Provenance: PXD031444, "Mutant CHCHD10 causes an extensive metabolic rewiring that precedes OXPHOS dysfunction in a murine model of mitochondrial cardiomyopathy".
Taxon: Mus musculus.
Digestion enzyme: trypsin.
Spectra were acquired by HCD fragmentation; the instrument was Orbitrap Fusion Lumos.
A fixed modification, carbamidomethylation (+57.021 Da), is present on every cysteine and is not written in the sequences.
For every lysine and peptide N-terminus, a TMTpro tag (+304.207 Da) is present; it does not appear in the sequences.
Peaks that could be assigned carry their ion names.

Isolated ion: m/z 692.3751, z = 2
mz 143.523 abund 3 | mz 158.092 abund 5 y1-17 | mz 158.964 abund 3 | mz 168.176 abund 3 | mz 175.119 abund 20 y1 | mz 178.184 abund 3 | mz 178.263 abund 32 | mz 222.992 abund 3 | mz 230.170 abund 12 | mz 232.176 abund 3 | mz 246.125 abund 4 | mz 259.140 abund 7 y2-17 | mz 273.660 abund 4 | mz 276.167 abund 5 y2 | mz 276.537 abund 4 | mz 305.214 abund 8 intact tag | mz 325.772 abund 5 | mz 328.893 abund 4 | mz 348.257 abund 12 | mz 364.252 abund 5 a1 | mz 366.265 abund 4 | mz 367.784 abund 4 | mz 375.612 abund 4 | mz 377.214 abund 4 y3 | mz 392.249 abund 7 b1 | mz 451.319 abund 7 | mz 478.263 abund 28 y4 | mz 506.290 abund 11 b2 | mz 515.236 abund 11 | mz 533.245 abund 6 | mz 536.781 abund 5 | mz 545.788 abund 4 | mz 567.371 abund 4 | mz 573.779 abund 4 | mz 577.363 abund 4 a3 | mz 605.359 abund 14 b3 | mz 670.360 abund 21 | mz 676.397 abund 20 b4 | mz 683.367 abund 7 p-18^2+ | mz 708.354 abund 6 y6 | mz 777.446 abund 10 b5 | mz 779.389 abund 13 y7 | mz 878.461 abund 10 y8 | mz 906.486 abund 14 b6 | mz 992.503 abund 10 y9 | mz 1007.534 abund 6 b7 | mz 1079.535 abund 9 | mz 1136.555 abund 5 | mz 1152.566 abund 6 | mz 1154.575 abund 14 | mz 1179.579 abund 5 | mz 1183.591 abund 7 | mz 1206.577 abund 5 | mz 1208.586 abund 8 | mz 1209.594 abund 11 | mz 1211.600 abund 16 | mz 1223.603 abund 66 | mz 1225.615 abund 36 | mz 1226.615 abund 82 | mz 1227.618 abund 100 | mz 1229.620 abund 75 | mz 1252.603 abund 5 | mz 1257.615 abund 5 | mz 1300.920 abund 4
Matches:
- SNVATETTTR (0.99)
Elemental formula: C50[13C]7H99N15[15N]2O22; Share of listed intensity explained: 26%; Protein: Smoothelin (Smtn, Q921U8); Taxon: Mus musculus; Neutral mass: 1382.736 Da; Residues the ladder does not order: none